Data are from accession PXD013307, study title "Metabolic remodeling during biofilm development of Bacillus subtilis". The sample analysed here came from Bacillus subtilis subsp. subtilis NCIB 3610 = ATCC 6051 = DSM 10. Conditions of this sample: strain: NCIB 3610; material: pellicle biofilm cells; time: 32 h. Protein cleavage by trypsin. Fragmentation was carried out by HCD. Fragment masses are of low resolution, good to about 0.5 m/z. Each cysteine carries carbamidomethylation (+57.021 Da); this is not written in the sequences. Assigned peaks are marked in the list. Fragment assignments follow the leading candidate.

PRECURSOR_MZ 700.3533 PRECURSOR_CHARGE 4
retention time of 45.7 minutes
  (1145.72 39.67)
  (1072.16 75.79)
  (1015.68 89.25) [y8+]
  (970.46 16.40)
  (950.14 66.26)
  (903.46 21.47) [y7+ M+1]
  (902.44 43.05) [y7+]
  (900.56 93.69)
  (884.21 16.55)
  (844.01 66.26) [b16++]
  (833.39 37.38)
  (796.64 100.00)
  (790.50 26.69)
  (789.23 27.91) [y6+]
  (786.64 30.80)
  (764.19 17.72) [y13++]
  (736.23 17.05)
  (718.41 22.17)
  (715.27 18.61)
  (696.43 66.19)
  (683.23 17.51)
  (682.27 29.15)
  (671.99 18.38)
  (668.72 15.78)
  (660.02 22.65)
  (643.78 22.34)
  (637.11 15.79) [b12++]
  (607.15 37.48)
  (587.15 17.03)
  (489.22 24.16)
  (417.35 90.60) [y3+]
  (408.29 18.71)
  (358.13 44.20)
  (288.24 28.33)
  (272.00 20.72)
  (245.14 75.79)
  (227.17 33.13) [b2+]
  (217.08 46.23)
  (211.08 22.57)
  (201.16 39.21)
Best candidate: LIGATSHYVTNDLDEGPIIEQDIER
Confidence: highly likely
Calculated monoisotopic mass: 2797.3770 Da
Mass error: +2.5 ppm
Measured neutral mass: 2797.384 Da